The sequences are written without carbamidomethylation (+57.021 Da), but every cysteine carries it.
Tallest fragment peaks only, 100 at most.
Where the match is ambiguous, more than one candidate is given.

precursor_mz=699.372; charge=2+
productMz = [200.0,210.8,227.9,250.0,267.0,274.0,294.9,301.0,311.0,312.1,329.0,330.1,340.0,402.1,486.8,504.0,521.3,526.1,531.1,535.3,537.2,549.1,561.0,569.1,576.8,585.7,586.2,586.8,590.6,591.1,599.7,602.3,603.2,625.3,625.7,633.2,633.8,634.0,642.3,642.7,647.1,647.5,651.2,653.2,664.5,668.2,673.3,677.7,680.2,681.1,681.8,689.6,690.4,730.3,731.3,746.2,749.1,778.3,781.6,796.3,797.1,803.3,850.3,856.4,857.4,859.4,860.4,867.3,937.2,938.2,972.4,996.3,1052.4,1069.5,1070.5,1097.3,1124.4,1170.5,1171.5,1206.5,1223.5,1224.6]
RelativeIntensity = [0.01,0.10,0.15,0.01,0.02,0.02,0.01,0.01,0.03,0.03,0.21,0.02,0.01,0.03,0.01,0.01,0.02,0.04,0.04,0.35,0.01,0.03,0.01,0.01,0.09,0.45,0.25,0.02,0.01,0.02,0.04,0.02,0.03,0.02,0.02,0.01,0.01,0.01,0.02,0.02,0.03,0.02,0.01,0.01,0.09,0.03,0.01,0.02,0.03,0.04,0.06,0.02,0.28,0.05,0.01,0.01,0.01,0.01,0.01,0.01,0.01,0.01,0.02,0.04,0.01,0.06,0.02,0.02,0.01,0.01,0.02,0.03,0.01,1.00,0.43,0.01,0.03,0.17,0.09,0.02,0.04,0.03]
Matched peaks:
402.1: y3
531.1: y4
602.3: y5
730.3: y6
859.4: y7
1069.5: y9
535.3: y9++
1170.5: y10
585.7: y10++
227.9: b2
329.0: b3
668.2: b6
996.3: b9
1124.4: b10
1223.5: b11
526.1: y9-H2O++
576.8: y10-H2O++
210.8: b2-NH3
311.0: b3-H2O
690.4: prec-H2O++
731.3: y6 isotope
860.4: y7 isotope
1070.5: y9 isotope
1171.5: y10 isotope
1224.6: b11 isotope
Leading candidate: NLTPIEQAEQVR - 99%
Calculated monoisotopic mass: 1396.7310 Da | Bonds covered: 9 of 11 | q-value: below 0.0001 | Residues whose order the peaks leave open: N1-L2, P4-I5

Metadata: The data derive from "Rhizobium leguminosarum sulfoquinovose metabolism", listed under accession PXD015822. Source species: Rhizobium cf. leguminosarum. Recorded for this sample: material: whole cell lysate; treatment: sulfoquinovose. The protease used was trypsin. Run on LTQ Orbitrap Elite, fragmented with CID. Expect fragment mass errors of up to 0.5 m/z.